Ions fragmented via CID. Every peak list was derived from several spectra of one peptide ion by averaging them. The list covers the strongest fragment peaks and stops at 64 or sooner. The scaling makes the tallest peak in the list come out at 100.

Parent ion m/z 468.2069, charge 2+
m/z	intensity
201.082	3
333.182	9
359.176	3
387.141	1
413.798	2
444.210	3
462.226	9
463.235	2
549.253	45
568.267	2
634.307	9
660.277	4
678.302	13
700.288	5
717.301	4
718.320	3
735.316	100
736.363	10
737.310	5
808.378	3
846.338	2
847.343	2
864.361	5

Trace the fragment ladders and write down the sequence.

At charge 2+, a precursor m/z of 468.2069 gives a neutral mass of 934.399 Da.

Reading the y ions from the C-terminus, with water plus a proton (19.018) as the start:
y(n) 333.182: +314.164 = a gap that could be K + W
y(n) 462.226: +129.044 = E
y(n) 549.253: +87.027 = S
y(n) 678.302: +129.049 = E
y(n) 735.316: +57.014 = G
y(n) 864.361: +129.045 = E
Remaining mass between the last y ion and MH+: 71.05 = A

b ions in order from the N-terminus, measured from a proton (1.007):
b2 201.082: +200.075 = a gap that could be A + E, or C + P
b4 387.141: +186.059 = a gap that could be A + D, or E + G

Reading, N- to C-terminus: AEGESE{314.164} (unresolved stretches are given as masses).

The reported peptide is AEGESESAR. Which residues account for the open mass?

314.164 Da is SAR, whose residues add up to 314.170.
Whole peptide: calculated 934.399 Da, measured 934.399.

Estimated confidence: almost certain
Peak annotations:
201.082 b(2)
333.182 y(3)
387.141 b(4)
444.210 y(4)-H2O
462.226 y(4)
463.235 y(4) isotope
549.253 y(5)
660.277 y(6)-H2O
678.302 y(6)
717.301 y(7)-H2O
735.316 y(7)
846.338 y(8)-H2O
847.343 y(8)-NH3
864.361 y(8)